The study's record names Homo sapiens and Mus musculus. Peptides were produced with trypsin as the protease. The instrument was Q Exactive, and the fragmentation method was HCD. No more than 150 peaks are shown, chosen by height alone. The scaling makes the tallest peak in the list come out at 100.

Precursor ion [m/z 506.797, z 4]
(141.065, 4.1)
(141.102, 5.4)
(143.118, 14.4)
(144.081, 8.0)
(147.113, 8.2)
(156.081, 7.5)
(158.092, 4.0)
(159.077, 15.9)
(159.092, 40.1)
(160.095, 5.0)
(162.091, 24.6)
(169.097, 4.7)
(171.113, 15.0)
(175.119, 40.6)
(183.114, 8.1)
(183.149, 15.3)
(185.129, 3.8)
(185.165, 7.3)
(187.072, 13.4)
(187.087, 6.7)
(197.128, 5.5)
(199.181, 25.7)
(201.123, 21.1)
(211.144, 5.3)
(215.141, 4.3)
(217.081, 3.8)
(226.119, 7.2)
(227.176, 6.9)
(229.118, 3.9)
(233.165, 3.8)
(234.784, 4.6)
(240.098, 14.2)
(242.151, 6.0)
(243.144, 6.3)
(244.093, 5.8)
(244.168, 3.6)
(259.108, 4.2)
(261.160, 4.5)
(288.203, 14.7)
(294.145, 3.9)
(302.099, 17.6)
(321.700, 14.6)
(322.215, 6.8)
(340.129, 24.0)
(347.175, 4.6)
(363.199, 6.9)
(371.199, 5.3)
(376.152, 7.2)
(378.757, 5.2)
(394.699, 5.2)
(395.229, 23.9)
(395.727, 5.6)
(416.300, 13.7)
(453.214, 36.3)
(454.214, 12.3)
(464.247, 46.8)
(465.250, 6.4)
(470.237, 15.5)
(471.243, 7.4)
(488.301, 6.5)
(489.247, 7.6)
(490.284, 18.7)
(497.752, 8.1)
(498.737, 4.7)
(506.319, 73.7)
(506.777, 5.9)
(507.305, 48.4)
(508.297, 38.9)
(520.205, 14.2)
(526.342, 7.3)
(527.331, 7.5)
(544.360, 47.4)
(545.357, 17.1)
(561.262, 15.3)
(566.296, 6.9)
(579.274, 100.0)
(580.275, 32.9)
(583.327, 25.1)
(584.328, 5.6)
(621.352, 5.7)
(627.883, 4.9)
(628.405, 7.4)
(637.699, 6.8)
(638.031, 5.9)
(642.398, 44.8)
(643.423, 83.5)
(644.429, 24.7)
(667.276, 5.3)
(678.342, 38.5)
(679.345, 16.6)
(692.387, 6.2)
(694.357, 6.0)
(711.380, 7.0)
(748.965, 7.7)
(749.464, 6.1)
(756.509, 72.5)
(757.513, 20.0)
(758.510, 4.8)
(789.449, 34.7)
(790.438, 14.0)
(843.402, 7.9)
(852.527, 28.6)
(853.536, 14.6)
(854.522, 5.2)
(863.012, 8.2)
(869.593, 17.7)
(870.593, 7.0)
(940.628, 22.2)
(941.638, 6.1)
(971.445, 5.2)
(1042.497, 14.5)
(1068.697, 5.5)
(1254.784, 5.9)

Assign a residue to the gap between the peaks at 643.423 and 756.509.
The observed gap, 113.086, agrees with the residue mass of leucine or isoleucine (L/I), 113.084.

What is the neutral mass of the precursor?
2023.159 Da, the result of (m/z minus 1.00728) times 4.

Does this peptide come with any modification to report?
No, none.

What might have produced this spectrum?
LGEDLNKWQALLVQIRK
Estimated probability: 0.99

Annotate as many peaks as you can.
m/z 643.423: y5
m/z 756.509: y6
m/z 544.360: y4
m/z 159.092: imm. W
m/z 644.429: y5 M+1
m/z 940.628: y8
m/z 757.513: y6 M+1
m/z 869.593: y7
m/z 302.099: internal GED
m/z 470.237: b8-17^2
m/z 171.113: b2
m/z 143.118: a2
m/z 416.300: y3
m/z 863.012: y14^2
m/z 147.113: y1
m/z 748.965: y12^2
m/z 527.331: y4-17
m/z 526.342: y9-17^2
m/z 870.593: y7 M+1
m/z 637.699: y16^3
m/z 322.215: y5^2
m/z 941.638: y8 M+1
m/z 749.464: y12^2 M+1
m/z 1254.784: y10
m/z 638.031: y16^3 M+1
m/z 1068.697: y9
m/z 378.757: y6^2
m/z 160.095: imm. W M+1
m/z 627.883: y10^2
m/z 758.510: y6 M+2

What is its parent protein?
Cytoplasmic dynein 1 heavy chain 1 (DYNC1H1, Q14204, Homo sapiens), residues 1072 to 1088 (other genes whose proteins hold it: 1).

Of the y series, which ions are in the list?
y1, y3, y4, y5, y6, y7, y8, y9, y10, y12, y14 and y16.